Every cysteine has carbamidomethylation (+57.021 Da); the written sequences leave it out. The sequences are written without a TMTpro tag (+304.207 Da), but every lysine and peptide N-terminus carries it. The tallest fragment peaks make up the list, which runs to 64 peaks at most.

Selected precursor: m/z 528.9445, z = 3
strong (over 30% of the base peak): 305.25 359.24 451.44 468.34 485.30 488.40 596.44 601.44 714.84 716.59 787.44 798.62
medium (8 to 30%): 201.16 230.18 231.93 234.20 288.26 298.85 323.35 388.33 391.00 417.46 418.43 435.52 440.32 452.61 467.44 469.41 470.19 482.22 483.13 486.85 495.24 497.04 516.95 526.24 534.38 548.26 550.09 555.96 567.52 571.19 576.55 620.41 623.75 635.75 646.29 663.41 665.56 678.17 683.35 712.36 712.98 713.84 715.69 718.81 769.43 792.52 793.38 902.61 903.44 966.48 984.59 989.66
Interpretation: YQSDADLEALR (very strong, 99%)
Modified residues: only the fixed ones | Molecular formula: C62[13C]7H110N16[15N]2O24 | Calculated monoisotopic mass: 1583.8116 Da | Mass error: +0.1 ppm | Share of listed intensity explained: 43% | Backbone bonds with an ion: 9 of 10 | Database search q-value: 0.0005 | Protein match: Apoptosis-stimulating of p53 protein 1 (Ppp1r13b, Q62415) | Location: 683-693
Peak identities:
  468.34 b1
  716.59 y6
  488.40 y4
  601.44 y5
  596.44 b2
  359.24 y3
  787.44 y7
  798.62 b4
  902.61 y8
  984.59 b6
  440.32 a1
  989.66 y9
  683.35 b3
  288.26 y2
  903.44 y8 isotope
  469.41 b1 isotope
  435.52 b5²⁺

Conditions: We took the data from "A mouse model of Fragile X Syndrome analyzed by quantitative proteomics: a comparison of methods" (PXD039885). This sample is of Mus musculus origin. Proteolysis was carried out with trypsin. The mass spectrometer used was Orbitrap Eclipse, with HCD as the fragmentation method. Fragment m/z values are accurate only to about 0.5.